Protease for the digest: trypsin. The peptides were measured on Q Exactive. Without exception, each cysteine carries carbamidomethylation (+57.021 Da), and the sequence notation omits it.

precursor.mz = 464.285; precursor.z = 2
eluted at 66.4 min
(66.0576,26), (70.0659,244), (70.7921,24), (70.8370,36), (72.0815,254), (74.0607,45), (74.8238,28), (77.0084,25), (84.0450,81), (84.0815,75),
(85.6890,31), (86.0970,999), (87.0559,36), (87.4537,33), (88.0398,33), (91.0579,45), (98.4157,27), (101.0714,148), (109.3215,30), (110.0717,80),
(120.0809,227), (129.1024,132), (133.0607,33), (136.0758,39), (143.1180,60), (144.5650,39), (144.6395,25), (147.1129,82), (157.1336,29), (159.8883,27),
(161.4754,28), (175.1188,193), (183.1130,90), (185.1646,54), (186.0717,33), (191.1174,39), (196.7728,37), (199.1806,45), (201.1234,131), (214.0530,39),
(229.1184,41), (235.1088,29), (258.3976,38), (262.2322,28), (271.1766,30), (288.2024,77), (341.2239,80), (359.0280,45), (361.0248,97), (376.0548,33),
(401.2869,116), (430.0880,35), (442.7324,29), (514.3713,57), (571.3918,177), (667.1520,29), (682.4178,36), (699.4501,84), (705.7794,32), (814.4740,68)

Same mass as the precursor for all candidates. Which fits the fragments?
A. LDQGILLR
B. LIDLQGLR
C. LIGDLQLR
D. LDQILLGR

Answer: A

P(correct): 0.99
Matched peaks: imm. Q-NH3 (84.0450), imm. L/I (86.0970), imm. D (88.0398), imm. Q (101.0714), y1+ (175.1188), a2+ (201.1234), b2+ (229.1184), y2-NH3+ (271.1766), y2+ (288.2024), y3+ (401.2869), y4+ (514.3713), y5+ (571.3918), y6-NH3+ (682.4178), y6+ (699.4501), y7+ (814.4740)